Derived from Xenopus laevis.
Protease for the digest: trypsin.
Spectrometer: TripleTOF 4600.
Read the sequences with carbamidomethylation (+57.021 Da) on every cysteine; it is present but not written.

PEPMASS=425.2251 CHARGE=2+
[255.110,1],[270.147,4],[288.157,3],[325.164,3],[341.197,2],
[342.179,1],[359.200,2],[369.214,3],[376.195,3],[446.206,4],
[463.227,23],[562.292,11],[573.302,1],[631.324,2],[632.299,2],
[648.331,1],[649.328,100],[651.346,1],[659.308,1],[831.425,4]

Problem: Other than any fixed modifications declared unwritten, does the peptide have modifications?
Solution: No.

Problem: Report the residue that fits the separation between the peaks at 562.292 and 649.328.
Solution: A difference of 87.036 is observed; it matches serine (S), residue mass 87.032.

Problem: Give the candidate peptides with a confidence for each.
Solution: SISVSSNR
ID confidence: 99%
Other possibilities: n/a

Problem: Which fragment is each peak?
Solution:
* 649.328 = y6
* 463.227 = y4
* 562.292 = y5
* 446.206 = y4-NH3
* 270.147 = b3-H2O
* 288.157 = b3
* 376.195 = y3
* 369.214 = b4-H2O
* 325.164 = y6++
* 632.299 = y6-NH3
* 631.324 = y6-H2O

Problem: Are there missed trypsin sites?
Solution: No missed cleavages.

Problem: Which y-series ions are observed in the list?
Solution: y3, y4, y5 and y6.